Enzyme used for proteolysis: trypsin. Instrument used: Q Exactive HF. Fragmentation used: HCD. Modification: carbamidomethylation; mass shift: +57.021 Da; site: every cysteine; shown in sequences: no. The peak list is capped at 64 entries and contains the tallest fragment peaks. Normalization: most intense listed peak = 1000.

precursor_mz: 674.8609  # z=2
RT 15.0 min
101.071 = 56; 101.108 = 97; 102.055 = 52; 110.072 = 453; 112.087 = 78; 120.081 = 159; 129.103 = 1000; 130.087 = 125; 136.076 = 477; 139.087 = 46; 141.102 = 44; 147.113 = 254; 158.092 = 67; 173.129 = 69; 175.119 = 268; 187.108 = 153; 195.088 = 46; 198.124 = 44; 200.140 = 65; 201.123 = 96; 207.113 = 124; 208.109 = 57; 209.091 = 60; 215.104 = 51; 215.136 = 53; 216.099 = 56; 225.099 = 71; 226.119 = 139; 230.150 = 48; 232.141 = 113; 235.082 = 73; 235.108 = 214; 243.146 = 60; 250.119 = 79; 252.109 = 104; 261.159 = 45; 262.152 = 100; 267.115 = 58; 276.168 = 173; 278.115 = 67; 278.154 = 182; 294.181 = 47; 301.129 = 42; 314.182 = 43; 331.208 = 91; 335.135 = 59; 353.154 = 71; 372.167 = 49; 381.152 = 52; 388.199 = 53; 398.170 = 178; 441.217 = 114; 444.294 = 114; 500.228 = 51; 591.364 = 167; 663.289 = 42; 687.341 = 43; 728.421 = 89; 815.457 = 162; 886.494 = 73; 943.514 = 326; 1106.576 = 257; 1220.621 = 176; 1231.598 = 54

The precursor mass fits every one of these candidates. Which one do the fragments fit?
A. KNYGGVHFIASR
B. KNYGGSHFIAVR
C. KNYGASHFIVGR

Answer: C, KNYGASHFIVGR. Matched b and y ions stand at 7 for A, 6 for B and 12 for C.

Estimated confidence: very high
Peak annotations:
101.108 a1
110.072 imm(H)
112.087 imm(R-NH3)
120.081 imm(F)
136.076 imm(Y)
158.092 y1-NH3
175.119 y1
216.099 int(GAS)
225.099 int(SH)
226.119 b2-NH3
232.141 y2
243.146 b2
250.119 int(NY-CO)
261.159 int(FI)
278.115 int(NY)
314.182 y3-NH3
331.208 y3
335.135 int(NYG)
372.167 int(SHF)
388.199 b3-H2O
444.294 y4
591.364 y5
728.421 y6
815.457 y7
886.494 y8
943.514 y9
1106.576 y10
1220.621 y11